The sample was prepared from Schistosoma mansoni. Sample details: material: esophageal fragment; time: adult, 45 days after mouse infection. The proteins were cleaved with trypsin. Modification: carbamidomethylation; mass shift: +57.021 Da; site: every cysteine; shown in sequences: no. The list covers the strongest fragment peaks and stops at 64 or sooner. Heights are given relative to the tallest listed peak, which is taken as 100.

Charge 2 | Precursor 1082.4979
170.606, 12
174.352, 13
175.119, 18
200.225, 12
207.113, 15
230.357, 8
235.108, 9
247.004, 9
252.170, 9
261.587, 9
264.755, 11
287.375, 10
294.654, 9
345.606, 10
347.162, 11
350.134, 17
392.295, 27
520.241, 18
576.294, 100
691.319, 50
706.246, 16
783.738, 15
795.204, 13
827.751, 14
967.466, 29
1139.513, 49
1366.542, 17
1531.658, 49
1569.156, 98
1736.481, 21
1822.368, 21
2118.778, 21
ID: SFDLGIFNMGDYIN[+0.9840]AVCAR (prob. 99%)
Mods: deamidation on N14
Formula: C95H142N24O30S2
Mass error: +2.2 ppm
Intensity explained: 48%
Bonds covered: 9 of 18
Source protein: Alpha-1,4 glucan phosphorylase (A0A3Q0KNL7)
Species: Schistosoma mansoni
Measured neutral mass: 2162.981 Da
Marked peaks:
170.606, 12 = n/a
174.352, 13 = n/a
175.119, 18 = y1
200.225, 12 = n/a
207.113, 15 = a2
230.357, 8 = n/a
235.108, 9 = b2
247.004, 9 = n/a
252.170, 9 = n/a
261.587, 9 = n/a
264.755, 11 = n/a
287.375, 10 = n/a
294.654, 9 = n/a
345.606, 10 = n/a
347.162, 11 = n/a
350.134, 17 = b3
392.295, 27 = n/a
520.241, 18 = b5
576.294, 100 = y5
691.319, 50 = y6
706.246, 16 = n/a
783.738, 15 = n/a
795.204, 13 = n/a
827.751, 14 = n/a
967.466, 29 = y8
1139.513, 49 = y10
1366.542, 17 = n/a
1531.658, 49 = y13
1569.156, 98 = n/a
1736.481, 21 = n/a
1822.368, 21 = n/a
2118.778, 21 = n/a